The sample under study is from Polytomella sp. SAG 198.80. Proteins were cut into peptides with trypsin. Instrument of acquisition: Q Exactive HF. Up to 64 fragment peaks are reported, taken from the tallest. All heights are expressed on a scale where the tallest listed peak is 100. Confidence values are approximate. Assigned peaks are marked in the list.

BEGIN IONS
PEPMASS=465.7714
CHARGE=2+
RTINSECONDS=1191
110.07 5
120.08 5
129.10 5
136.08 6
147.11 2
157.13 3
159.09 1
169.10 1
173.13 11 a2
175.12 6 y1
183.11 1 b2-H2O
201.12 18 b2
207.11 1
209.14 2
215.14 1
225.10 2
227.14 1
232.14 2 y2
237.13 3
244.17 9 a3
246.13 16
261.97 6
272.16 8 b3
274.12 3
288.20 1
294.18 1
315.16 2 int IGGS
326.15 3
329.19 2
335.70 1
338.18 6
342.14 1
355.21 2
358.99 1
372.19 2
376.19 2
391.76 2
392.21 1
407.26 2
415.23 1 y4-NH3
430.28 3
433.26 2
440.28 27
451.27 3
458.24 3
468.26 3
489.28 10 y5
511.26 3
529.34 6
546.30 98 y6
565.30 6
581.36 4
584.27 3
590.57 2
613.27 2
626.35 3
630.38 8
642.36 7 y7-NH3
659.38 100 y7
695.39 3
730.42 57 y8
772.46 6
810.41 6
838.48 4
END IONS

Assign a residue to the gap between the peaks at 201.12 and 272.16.
That is a gap of 71.04, so it matches alanine (A) (residue mass 71.04).

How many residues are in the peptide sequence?
It contains 10 residues.

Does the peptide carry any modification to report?
No, none.

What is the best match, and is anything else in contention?
SLAIGGSLGR
Match confidence: near certain

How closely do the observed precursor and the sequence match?
The error is -1.3 ppm relative to the theoretical m/z of 465.7720.

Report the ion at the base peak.
The peak at m/z 659.38 belongs to y7, i.e. the last 7 residues (IGGSLGR), charge 1+.

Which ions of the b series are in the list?
b2 and b3.

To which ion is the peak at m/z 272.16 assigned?
You are looking at b3 at m/z 272.16, which corresponds to the first 3 residues (SLA), charge 1+.